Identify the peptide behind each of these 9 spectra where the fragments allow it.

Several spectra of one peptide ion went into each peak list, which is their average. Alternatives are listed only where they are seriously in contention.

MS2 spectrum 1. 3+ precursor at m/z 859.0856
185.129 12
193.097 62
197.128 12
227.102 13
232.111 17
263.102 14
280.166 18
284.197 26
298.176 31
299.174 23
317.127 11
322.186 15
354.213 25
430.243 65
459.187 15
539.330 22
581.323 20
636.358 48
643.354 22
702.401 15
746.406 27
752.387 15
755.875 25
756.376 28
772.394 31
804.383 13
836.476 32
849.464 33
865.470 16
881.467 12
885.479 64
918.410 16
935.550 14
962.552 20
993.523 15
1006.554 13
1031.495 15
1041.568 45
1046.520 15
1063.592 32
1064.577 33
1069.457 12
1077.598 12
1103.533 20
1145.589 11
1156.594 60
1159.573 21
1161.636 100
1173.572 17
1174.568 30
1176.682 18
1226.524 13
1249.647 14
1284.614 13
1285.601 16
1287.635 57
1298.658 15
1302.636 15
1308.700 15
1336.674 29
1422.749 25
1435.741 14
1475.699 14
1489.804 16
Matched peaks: {"y_11^2": 581.32, "y_6": 636.36, "y_22^3": 756.38, "y_8": 836.48, "y_9": 935.55, "y_10": 1064.58, "y_11": 1161.64, "y_12": 1308.70, "y_13": 1422.75}
Possible identities:
1. [Carboxymethyl]-YSDNGSTLSAVNFPEVSLPLHGGR (confidence 90%)
Order taken from the database: Y1-S2, D3-V11, S17-L18, P19-R24

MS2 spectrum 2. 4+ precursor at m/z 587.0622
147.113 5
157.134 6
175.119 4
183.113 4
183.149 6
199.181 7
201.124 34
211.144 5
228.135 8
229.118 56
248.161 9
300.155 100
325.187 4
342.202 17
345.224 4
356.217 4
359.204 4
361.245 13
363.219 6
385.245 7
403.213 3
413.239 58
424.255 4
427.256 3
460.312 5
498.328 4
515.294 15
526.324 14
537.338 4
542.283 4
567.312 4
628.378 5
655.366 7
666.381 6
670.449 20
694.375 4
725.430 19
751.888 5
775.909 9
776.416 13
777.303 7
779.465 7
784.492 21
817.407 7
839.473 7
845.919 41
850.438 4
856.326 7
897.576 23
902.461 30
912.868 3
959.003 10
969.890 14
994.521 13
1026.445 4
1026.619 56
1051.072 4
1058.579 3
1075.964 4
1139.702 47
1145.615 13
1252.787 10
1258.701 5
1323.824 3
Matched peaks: {"y_1": 175.12, "a_2": 201.12, "b_2": 229.12, "b_3": 342.20, "y_3": 345.22, "a_4": 385.25, "b_4": 413.24, "a_5": 498.33, "b_5": 526.32, "y_12^2": 694.38, "y_13^2": 751.89, "b_8-CH4SO": 779.47, "y_9": 1058.58, "y_10": 1145.62, "y_11": 1258.70}
Possible identities:
1. DIIAILGM[Oxidation]DELSEEDKLVVAR (confidence 99%)
Order taken from the database: D1-I2, L6-M8, E13-V18, V19-A20

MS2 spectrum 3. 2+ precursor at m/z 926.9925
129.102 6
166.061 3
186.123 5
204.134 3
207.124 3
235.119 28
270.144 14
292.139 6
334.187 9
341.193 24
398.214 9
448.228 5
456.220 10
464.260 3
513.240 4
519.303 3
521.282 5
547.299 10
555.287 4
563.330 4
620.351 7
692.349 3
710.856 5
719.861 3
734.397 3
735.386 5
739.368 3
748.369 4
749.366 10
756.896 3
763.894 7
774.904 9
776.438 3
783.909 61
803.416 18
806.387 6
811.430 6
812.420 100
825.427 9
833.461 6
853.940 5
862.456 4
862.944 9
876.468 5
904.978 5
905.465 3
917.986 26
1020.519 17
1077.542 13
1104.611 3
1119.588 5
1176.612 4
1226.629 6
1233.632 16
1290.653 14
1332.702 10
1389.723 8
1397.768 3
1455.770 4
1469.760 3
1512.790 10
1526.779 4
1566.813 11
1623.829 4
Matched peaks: {"y_1-H2O": 129.10, "y_2-H2O": 186.12, "y_2": 204.13, "int. PH[Carbamidomethyl]": 292.14, "y_3": 341.19, "y_4": 456.22, "int. KPH[Carbamidomethyl]V": 519.30, "b_4": 521.28, "y_5": 555.29, "b_5": 620.35, "y_6": 692.35, "b_6": 734.40, "y_7": 749.37, "b_14^2": 756.90, "y_14^2": 763.89, "y_15-H2O^2": 803.42, "y_15^2": 812.42, "b_15^2": 825.43, "b_7": 833.46, "b_16^2": 853.94, "y_8": 862.46, "y_16^2": 876.47, "precursor-H2O^2": 917.99, "y_10": 1020.52, "b_10": 1104.61, "y_11": 1119.59, "y_12": 1233.63, "y_13": 1332.70, "b_13": 1397.77, "b_14": 1512.79, "y_14": 1526.78, "y_15": 1623.83}
Possible identities:
1. TKPH[Carbamidomethyl]VNVGTIGHVDHGK (confidence 50%)
2. TK[Carbamidomethyl]PHVNVGTIGHVDHGK (confidence 45%)
The fragments leave the site open.

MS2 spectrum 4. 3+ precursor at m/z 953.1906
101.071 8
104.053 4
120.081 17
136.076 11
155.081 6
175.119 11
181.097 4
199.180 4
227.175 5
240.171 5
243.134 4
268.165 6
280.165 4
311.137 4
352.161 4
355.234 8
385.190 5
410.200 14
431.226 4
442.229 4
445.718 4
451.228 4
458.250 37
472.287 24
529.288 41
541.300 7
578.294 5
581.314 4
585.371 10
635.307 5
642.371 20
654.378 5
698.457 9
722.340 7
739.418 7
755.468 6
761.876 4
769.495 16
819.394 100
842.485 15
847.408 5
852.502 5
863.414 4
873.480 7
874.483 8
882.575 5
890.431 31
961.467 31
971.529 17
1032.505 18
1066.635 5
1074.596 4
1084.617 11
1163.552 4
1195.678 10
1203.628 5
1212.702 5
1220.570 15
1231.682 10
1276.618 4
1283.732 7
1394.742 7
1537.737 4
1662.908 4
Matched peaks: {"Imm-Q": 101.07, "Imm-M": 104.05, "Imm-F": 120.08, "Imm-Y": 136.08, "y_1": 175.12, "a_2": 199.18, "b_2": 227.18, "int. PGI": 268.17, "b_3": 355.23, "int. PGMV": 385.19, "int. PGIY": 431.23, "y_3": 458.25, "y_4": 529.29, "y_5": 642.37, "b_7": 739.42, "y_7": 842.49, "b_8": 852.50, "y_8": 971.53, "b_10": 1066.64, "y_9": 1084.62, "b_11": 1195.68, "y_21^2": 1203.63, "y_14": 1662.91}
Possible identities:
1. ILQPGMVLTIEPGIYF[Deamidated]IESLLAPWR (confidence 99%)
Order taken from the database: G5-V7, T9-I10, P12-F16, S19-L20, P23-W24

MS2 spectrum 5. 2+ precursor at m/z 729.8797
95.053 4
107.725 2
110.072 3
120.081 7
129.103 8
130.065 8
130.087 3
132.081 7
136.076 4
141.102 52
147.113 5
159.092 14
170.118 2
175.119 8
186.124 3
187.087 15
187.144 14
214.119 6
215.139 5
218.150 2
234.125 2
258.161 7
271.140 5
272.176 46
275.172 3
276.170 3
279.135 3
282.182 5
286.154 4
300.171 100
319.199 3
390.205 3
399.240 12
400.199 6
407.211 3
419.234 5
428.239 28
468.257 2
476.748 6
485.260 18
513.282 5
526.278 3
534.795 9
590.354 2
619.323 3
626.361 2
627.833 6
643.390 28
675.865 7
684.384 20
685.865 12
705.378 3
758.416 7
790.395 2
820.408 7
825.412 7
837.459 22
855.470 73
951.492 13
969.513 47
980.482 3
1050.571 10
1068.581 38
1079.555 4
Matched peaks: {"Imm-W": 159.09, "y_1": 175.12, "y_2-H2O": 258.16, "a_2": 272.18, "y_2": 276.17, "b_2": 300.17, "b_3": 399.24, "int. WVN": 400.20, "b_4": 513.28}
Possible identities:
1. LWVNPDC[Carbamidomethyl]GLKTR (confidence 90%)
Order taken from the database: L1-W2, P5-K10

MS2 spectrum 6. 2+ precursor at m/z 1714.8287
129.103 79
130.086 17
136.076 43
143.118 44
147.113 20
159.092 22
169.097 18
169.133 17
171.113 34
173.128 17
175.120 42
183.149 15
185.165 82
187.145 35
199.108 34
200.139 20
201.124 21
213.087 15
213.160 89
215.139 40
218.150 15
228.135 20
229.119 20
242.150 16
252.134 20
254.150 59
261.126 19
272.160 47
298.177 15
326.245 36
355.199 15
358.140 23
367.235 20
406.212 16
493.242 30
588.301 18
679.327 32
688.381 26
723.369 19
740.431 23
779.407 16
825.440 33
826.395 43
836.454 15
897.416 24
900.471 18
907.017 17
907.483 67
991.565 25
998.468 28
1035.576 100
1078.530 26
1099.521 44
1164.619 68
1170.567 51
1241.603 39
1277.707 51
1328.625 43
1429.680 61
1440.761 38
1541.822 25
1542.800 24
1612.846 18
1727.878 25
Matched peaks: {"Imm-Y": 136.08, "Imm-W": 159.09, "y_1": 175.12, "a_2": 185.17, "b_2": 213.16, "int. PEM": 358.14, "y_5": 688.38, "b_8-H2O": 779.41, "y_6": 825.44, "y_8": 1035.58, "y_18^2": 1078.53, "y_9": 1164.62, "y_10": 1277.71, "y_11": 1440.76, "y_12": 1541.82, "y_12 M+1": 1542.80, "y_13": 1612.85, "y_14": 1727.88}
Possible identities:
1. LVNSNPATIM[Oxidation]TDPEMADATYIEPIHWEVVR (confidence 85%)
2. another sequence or form (confidence 15%)
Order taken from the database: L1-V2, N3-D12, P13-A16, P23-I24, W26-V29

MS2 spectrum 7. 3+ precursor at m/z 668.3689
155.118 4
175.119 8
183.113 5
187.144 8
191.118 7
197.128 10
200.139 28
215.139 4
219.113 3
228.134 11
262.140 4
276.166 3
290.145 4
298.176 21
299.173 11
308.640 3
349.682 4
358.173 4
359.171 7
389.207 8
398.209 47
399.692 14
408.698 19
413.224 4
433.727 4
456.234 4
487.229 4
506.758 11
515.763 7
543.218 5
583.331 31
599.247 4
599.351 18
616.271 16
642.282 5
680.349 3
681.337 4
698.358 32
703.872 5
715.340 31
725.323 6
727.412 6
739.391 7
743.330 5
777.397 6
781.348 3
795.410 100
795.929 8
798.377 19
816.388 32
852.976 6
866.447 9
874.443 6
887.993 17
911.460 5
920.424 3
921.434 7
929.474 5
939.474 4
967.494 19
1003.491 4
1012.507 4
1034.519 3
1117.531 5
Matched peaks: {"a_2": 200.14, "b_2": 228.13, "b_3": 299.17, "b_14-H2O^2": 727.41, "y_15^2": 852.98}
Possible identities:
1. NIAIIAHVDHGKTTLVDK[Carboxymethyl] (confidence 60%)
2. VLTGLVDRFGRTQTFHR (confidence 10%)
3. another sequence or form (confidence 30%)
The fragments do not clearly separate these candidates.

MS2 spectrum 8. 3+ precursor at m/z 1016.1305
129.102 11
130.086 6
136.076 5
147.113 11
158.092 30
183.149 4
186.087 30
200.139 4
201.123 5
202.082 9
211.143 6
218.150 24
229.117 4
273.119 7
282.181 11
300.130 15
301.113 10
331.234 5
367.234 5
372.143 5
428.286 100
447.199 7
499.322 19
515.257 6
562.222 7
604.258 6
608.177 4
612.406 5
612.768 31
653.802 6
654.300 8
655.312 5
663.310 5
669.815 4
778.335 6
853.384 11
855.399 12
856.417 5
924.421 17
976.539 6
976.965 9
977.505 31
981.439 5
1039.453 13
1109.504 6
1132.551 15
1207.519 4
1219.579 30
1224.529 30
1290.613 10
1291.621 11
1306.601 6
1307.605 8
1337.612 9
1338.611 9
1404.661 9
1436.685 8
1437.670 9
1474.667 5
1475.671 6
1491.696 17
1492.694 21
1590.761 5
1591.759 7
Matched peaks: {"y_1-H2O": 129.10, "y_1-NH3": 130.09, "Imm-Y": 136.08, "y_1": 147.11, "y_2-H2O": 200.14, "y_2-NH3": 201.12, "y_2": 218.15, "a_3": 273.12, "int. LAP": 282.18, "b_3": 301.11, "y_3": 331.23, "y_4": 428.29, "y_5": 499.32, "b_11-H2O^2": 604.26, "y_6": 612.41, "b_16^2": 855.40, "b_11-H2O": 1207.52, "y_12": 1337.61, "b_12": 1338.61, "b_13": 1437.67}
Possible identities:
1. [Carboxymethyl]-GANFDKYAGQDIVSNASC[Carboxymethyl]TTNC[Carboxymethyl]LAPLAK (confidence 90%)
Order taken from the database: G1-N3, F4-I12, S14-A16, S17-C22

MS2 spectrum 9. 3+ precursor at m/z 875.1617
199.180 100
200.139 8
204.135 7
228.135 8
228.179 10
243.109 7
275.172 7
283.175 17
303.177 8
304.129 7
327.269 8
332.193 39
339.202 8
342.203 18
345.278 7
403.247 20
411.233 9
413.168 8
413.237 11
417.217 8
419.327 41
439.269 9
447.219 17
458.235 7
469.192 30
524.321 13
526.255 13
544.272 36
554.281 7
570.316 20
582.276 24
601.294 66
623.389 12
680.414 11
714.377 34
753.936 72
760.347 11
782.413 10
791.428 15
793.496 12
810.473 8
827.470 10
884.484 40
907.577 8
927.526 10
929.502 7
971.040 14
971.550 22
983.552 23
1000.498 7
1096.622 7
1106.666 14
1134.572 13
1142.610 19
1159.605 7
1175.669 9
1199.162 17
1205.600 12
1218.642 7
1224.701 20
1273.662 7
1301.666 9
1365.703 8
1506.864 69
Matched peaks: {"a_2": 199.18, "int. NGA": 243.11, "int. PKG": 283.18, "int. LID": 342.20, "b_5": 570.32, "y_6": 601.29, "y_16^2": 753.94, "y_17^2": 810.47, "y_9": 884.48, "y_19^2": 927.53, "y_20^2": 971.04, "y_20^2 M+1": 971.55, "y_23^2": 1142.61, "y_24^2": 1199.16, "y_13": 1224.70, "y_16": 1506.86}
Possible identities:
1. LLIDDLSFSIPKGAIVGIIGPNGAGK[Carboxymethyl] (confidence 85%)
2. another sequence or form (confidence 15%)
Order taken from the database: F8-S9, P11-G13, A14-G17, I18-G20, P21-K26

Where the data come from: The specimen is from Escherichia coli. How were the ions fragmented? By HCD.